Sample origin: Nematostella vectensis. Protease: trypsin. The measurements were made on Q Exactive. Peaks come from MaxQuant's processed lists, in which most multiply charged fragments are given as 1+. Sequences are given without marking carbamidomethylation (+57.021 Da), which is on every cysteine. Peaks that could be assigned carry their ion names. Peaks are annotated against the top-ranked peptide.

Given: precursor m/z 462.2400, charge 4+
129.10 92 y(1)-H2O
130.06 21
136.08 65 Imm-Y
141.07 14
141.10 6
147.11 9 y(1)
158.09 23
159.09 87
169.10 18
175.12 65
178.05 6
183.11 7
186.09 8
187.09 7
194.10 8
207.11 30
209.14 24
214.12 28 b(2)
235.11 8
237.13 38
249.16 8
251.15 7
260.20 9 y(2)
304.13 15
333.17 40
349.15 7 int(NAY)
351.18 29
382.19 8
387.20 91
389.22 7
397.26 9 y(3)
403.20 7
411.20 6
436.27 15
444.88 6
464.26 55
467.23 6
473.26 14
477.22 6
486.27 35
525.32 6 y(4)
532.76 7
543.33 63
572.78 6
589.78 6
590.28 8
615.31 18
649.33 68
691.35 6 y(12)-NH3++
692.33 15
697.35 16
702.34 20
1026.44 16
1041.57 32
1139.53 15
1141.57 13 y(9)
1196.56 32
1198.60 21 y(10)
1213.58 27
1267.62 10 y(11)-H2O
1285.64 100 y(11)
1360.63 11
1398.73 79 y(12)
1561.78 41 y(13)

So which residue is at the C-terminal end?
K (lysine).

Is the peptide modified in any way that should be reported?
Modifications to report: none.

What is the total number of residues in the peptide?
Number of residues: 16.

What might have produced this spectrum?
1. VNAYLSGHDHNLQHLK, 99%

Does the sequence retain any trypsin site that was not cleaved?
Zero.